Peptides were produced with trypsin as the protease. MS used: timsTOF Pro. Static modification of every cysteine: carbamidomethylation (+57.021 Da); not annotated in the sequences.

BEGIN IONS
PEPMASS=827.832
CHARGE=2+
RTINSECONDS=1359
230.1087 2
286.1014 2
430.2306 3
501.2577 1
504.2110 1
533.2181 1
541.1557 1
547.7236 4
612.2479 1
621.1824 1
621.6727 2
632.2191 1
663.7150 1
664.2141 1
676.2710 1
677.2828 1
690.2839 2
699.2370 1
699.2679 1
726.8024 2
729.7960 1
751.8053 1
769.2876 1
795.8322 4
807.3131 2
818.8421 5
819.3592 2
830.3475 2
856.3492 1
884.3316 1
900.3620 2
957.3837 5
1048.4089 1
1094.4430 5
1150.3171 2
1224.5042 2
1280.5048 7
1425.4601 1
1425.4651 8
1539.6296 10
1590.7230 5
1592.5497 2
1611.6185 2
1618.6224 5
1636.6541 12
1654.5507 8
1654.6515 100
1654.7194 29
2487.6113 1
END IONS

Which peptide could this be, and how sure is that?
DSTAGEHGEYCWSR (confidence 99%)

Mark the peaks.
1654.65 (p), 1539.63 (y(13)), 1280.50 (y(10)), 957.38 (y(7)), 1094.44 (y(8)), 547.72 (y(8)++), 726.80 (y(12)++), 900.36 (y(6)), 286.10 (b(3)-H2O), 884.33 (b(9)), 676.27 (y(11)++), 612.25 (y(9)++)

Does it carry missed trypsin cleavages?
No site was missed.

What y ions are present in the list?
y6, y7, y8, y9, y10, y11, y12 and y13.